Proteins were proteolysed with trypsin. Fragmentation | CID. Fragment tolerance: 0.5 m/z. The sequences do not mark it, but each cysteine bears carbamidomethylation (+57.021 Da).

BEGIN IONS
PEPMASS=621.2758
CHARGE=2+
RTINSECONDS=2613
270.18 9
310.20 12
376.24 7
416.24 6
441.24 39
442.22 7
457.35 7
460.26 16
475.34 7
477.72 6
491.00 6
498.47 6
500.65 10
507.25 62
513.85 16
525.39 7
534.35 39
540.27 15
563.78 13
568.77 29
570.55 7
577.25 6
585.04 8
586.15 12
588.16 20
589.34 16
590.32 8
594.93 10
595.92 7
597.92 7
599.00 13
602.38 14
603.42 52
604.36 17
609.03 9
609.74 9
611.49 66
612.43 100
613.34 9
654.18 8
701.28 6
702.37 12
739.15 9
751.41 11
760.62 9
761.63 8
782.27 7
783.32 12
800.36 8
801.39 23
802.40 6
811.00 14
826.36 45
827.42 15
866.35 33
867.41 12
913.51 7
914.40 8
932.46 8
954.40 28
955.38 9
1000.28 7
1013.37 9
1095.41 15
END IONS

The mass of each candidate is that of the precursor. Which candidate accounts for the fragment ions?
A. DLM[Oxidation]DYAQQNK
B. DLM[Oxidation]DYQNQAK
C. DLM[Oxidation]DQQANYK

B (DLM[Oxidation]DYQNQAK). b and y ion matches: 10 for A, 12 for B and 10 for C.

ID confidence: very strong
Fragment annotation: 460.26 y_4, 588.16 y_5, 751.41 y_6, 866.35 y_7, 1013.37 y_8, 507.25 y_8 2+, 563.78 y_9 2+, 491.00 b_4, 654.18 b_5, 782.27 b_6, 1095.41 b_9, 612.43 prec-H2O 2+, 867.41 y_7 iso1